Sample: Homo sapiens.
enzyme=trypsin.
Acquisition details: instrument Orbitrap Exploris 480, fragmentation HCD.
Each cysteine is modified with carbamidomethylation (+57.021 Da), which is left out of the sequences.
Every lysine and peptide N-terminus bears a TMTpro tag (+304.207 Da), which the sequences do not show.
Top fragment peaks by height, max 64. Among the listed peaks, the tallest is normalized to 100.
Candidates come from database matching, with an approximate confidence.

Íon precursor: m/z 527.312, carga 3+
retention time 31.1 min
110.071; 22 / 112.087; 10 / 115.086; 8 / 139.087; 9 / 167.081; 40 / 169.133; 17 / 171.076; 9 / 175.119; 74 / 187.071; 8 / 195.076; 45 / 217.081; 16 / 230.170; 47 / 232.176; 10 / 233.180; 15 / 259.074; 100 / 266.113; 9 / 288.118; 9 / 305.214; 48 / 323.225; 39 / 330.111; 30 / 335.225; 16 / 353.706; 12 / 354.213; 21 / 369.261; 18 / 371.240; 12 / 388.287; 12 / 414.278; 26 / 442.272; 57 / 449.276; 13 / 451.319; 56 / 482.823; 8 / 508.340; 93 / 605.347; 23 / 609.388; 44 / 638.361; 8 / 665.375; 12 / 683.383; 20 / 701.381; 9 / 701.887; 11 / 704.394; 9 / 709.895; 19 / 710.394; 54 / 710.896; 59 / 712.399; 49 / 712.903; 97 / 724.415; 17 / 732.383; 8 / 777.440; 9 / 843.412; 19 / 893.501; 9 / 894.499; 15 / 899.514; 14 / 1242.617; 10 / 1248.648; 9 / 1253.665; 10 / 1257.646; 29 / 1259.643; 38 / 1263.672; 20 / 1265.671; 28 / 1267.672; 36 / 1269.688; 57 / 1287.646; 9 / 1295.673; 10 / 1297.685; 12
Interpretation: KCPSQPVR
Reliability: probable
Other contenders: none close
Mods: only the fixed ones | Calculated monoisotopic mass: 1578.9161 Da | Organism: Homo sapiens | Residues the ladder does not order: P3-Q5, P6-V7
Assignments: R-NH3 immonium (112.087) | y1 (175.119) | whole tag (305.214) | y3-NH3 (354.213) | b1++ (369.261) | y3 (371.240) | b2++ (449.276) | b5++ (605.347) | y6-H2O (665.375) | y6 (683.383) | y7 (843.412)